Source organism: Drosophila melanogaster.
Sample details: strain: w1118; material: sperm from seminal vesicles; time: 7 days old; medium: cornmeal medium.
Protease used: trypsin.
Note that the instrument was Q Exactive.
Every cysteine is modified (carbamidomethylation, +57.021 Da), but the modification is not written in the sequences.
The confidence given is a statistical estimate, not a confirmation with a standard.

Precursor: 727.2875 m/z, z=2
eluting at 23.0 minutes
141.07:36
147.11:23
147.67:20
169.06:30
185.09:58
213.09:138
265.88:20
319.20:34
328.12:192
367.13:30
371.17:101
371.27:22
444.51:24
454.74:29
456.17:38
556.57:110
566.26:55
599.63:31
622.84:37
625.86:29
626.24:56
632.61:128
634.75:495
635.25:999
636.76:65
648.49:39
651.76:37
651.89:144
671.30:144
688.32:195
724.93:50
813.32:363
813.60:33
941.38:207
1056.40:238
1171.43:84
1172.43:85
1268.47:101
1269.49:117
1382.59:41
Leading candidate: ANPDDGASCSCTAK (firm)
Modifications: only the fixed ones | Monoisotopic mass: 1452.5609 Da | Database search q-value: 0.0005 | Measured neutral mass: 1452.560 Da | Residues whose order the peaks leave open: A1-N2, G6-A7, S8-C9, S10-C11, T12-A13
Fragment assignments: y1 (147.11), b2-NH3 (169.06), y3 (319.20), internal-PDD (328.12), internal-PDDGA (456.17), y5 (566.26), y12-NH3++ (626.24), y12++ (634.75), y7 (813.32), y9 (941.38), y10 (1056.40), y11 (1171.43), y11 isotope (1172.43), y12 (1268.47), y12 isotope (1269.49)